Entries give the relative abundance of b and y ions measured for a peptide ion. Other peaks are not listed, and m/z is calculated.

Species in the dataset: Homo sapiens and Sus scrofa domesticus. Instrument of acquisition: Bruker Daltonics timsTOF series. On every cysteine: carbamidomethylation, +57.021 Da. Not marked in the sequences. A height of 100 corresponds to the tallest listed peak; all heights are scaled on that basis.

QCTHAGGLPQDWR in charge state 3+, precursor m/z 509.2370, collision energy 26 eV
351.17	100	y5(2+)
361.20	36	y2
476.23	68	y3
598.24	35	b5
604.28	27	y4
699.32	37	y12(2+)
701.34	30	y5
712.28	19	b7
825.37	11	b8
871.44	22	y7
922.42	14	b9
928.46	24	y8

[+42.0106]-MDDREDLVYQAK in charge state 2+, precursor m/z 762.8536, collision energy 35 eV
346.21	47	y3
509.27	32	y4
560.21	47	b4
608.34	33	y5
721.42	59	y6
804.28	100	b6
917.37	54	b7
1016.44	56	b8
1179.50	45	b9
1378.59	24	b11

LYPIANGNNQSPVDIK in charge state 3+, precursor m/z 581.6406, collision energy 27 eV
260.20	70	y2
277.15	68	b2
474.29	54	y4
558.33	100	b5
571.34	26	y5
658.38	29	y6
672.37	41	b6
733.88	99	y14(2+)
786.44	80	y7
900.48	48	y8
1071.54	45	y10

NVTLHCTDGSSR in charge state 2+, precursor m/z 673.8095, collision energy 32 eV
406.20	64	y4
565.31	80	b5
622.28	87	y6
725.34	24	b6
782.31	86	y7
919.37	100	y8
941.41	83	b8
998.44	74	b9
1133.50	57	y10

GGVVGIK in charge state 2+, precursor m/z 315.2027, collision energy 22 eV
214.12	8	b3
260.20	19	y2
313.19	5	b4
317.22	24	y3
370.21	4	b5
416.29	100	y4
515.36	19	y5
572.38	4	y6

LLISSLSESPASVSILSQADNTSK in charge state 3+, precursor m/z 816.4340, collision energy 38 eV
117.58	8	y2(2+)
227.18	47	b2
335.19	55	y3
340.26	53	b3
427.29	45	b4
449.24	67	y4
514.32	57	b5
564.26	49	y5
627.41	20	b6
635.30	68	y6
714.44	62	b7
759.39	62	y15(2+)
763.36	81	y7
843.48	100	b8
850.39	78	y8
930.51	59	b9
963.47	34	y9
1076.56	78	y10
1163.59	49	y11
1185.64	21	b12

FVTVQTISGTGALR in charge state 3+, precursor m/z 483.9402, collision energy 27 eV
247.14	10	b2
331.19	13	y7(2+)
348.19	23	b3
359.24	13	y3
416.26	18	y4
438.25	25	y9(2+)
447.26	26	b4
517.31	16	y5
574.33	15	y6
575.32	22	b5
661.36	100	y7
676.37	14	b6
774.45	9	y8
876.48	12	b8
1003.55	9	y10

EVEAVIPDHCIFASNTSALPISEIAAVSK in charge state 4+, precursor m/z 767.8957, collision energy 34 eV
229.12	66	b2
429.20	72	b4
475.29	59	y5
507.80	100	y10(2+)
528.27	51	b5
564.34	86	y11(2+)
588.37	83	y6
641.35	56	b6
717.41	58	y7
741.36	53	b13(2+)
804.45	68	y8
892.42	63	b16(2+)
1014.58	93	y10
1076.52	56	b20(2+)
1198.70	20	y12

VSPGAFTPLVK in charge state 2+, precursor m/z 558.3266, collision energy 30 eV
246.18	43	y2
341.18	46	b4
456.32	54	y4
557.37	63	y5
704.43	42	y6
775.47	52	y7
832.49	100	y8
929.55	81	y9
1016.58	34	y10

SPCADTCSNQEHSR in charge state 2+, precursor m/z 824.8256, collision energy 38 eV
262.15	64	y2
399.21	52	y3
416.16	44	b4
528.25	100	y4
531.19	51	b5
632.23	58	b6
770.35	40	y6
792.27	27	b7
857.39	43	y7
993.34	62	b9
1017.42	47	y8
1233.49	26	y10

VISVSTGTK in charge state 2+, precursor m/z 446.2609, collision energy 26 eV
213.16	63	b2
406.23	65	y4
493.26	58	y5
644.36	46	b7
679.36	100	y7
792.45	46	y8

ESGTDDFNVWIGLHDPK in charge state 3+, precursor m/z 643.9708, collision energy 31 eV
244.17	45	y2
605.20	25	b6
609.34	41	y5
663.35	95	y11(2+)
666.36	65	y6
720.87	49	y12(2+)
752.27	50	b7
778.38	60	y13(2+)
779.44	100	y7
857.42	60	y15(2+)
900.93	67	y16(2+)
965.52	31	y8